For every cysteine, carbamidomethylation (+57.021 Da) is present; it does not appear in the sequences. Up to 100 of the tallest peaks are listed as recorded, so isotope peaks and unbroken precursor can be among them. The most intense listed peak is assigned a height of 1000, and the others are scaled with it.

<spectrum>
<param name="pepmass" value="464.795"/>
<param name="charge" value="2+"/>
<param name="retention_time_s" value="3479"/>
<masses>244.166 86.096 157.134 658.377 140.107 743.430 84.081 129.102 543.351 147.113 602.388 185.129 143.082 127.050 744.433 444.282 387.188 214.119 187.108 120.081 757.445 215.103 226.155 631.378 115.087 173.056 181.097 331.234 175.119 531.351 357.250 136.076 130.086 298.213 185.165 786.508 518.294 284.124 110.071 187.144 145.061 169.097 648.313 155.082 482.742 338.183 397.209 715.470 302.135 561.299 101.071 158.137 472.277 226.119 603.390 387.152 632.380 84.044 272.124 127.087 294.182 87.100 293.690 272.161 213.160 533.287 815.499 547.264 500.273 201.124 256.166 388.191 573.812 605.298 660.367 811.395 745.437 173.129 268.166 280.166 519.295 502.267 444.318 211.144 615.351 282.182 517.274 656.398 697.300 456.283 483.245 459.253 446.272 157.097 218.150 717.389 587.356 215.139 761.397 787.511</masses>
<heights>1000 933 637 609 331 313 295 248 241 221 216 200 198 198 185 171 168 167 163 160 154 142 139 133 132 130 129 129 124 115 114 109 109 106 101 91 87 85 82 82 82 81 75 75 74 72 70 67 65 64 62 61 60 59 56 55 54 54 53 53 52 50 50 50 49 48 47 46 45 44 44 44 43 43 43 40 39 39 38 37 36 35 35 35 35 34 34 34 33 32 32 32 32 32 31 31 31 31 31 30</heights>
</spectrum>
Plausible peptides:
#1 AAALASLK[Propionyl]K	likely, 75%
#2 another sequence or form	unlikely, 25%
Peak labels:
- y1, 147.113
- y2, 331.234
- y3, 444.318
- y4, 531.351
- y5, 602.388
- y6, 715.470
- y7, 786.508
- b2, 143.082
- b3, 214.119
- y1-18, 129.102
- y1-17, 130.086
- a2, 115.087
- p-17^2, 456.283
- int(AAL), 256.166
- int(LAS), 272.161
- K-17 immonium, 84.081
- L/I immonium, 86.096
- L/I immonium+i, 87.100
- y5+i, 603.390
- y7+i, 787.511

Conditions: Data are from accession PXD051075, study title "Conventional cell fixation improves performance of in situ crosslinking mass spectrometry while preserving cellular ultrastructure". The study covers Escherichia coli and Homo sapiens. The proteins were cleaved with trypsin. Fragmentation by HCD; spectra measured on Orbitrap Eclipse.